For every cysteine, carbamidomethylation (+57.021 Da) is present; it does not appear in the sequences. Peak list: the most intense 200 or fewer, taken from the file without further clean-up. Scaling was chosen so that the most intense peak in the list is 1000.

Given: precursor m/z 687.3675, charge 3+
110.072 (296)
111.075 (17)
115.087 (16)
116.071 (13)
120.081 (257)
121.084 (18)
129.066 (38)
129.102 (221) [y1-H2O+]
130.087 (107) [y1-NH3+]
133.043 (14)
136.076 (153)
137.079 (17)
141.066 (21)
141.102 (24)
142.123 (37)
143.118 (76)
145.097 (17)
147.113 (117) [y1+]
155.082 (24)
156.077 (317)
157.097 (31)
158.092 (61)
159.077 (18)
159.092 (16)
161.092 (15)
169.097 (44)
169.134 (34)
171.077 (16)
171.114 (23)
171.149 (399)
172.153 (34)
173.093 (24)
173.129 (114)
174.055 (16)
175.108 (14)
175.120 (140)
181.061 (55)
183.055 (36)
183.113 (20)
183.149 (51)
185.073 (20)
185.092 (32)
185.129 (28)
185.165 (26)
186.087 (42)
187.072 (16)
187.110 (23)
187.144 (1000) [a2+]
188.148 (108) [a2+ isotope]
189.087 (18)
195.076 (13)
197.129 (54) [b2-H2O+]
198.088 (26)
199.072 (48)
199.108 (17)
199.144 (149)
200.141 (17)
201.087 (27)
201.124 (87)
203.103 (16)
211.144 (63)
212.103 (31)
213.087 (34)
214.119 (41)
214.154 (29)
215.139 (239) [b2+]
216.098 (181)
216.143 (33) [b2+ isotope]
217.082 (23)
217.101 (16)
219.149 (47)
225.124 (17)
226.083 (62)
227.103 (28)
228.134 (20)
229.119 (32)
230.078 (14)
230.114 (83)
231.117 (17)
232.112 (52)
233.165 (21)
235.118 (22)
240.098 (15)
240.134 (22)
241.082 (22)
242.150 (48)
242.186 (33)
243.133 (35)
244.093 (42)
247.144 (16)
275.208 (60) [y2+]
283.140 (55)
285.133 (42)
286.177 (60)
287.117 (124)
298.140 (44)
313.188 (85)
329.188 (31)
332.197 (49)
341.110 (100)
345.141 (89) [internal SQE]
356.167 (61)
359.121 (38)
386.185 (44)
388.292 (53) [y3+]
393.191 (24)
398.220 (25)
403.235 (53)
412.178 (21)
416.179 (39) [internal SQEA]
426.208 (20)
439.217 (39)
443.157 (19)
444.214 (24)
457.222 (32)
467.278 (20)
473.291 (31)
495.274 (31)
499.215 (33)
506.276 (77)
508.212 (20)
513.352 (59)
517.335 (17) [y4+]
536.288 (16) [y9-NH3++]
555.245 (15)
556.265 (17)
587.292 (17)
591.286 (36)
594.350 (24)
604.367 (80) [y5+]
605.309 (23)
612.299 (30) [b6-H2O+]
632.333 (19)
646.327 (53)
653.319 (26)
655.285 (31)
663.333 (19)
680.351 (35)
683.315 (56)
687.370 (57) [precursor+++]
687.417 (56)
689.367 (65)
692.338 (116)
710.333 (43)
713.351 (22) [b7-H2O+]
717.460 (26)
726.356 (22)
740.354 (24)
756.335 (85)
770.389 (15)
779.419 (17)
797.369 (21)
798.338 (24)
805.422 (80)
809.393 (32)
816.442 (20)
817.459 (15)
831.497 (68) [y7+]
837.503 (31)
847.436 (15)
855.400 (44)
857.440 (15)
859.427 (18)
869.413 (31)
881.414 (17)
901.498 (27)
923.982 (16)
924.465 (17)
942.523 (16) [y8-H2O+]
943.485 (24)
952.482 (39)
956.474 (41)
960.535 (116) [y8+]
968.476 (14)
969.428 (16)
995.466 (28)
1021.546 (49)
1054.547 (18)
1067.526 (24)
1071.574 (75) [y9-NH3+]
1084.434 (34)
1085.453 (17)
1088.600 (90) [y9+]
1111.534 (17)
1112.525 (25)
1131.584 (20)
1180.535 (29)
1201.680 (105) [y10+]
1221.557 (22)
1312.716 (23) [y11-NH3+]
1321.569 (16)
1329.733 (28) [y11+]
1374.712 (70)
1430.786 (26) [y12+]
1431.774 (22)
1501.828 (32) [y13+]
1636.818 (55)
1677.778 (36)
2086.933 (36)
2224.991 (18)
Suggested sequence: TLSQEATQLQENISELKK
Match confidence: 0.99
Mods: none
Formula: C87H150N24O33
Calculated monoisotopic mass: 2059.0797 Da
Precursor error: +0.5 ppm
Backbone bonds with an ion: 13 of 17
Order not shown by the fragments: T1-L2, S3-E5, N12-I13

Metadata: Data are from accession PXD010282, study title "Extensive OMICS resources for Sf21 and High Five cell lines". Species listed for the study: Spodoptera frugiperda and Trichoplusia ni. Sample conditions: strain: Sf21; material: cells; extract: tryptic peptides, high pH reversed-phase prefractionated; method: MaxQuant Andromeda peak list, HCD FTMS. The sample was digested using trypsin. Fragment m/z values are singly charged equivalents where a charge could be assigned, and as recorded otherwise.